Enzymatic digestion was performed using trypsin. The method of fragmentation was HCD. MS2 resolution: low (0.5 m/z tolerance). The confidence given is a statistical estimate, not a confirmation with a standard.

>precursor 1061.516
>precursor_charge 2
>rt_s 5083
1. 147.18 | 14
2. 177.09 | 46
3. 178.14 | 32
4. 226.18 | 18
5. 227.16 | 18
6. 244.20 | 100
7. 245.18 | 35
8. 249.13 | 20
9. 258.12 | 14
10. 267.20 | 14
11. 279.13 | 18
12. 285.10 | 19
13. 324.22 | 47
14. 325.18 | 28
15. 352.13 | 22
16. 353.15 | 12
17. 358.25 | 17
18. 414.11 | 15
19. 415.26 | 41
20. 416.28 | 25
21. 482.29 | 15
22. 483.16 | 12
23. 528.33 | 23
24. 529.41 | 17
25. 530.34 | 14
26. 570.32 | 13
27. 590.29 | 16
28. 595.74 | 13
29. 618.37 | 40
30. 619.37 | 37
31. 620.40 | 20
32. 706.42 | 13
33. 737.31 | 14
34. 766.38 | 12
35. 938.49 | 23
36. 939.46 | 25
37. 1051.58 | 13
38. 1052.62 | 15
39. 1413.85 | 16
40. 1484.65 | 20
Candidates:
1. (+57.02)-FFEHFGDLSSADAILGNPK, probability 35%
What each peak is: 244.20 = y2 | 324.22 = a2 | 177.09 = a1 | 415.26 = y4 | 618.37 = b4 | 528.33 = y5 | 352.13 = b2 | 226.18 = y2-H2O | 358.25 = y3 | 590.29 = a4 | 1052.62 = p-H2O++ | 147.18 = y1 | 737.31 = a5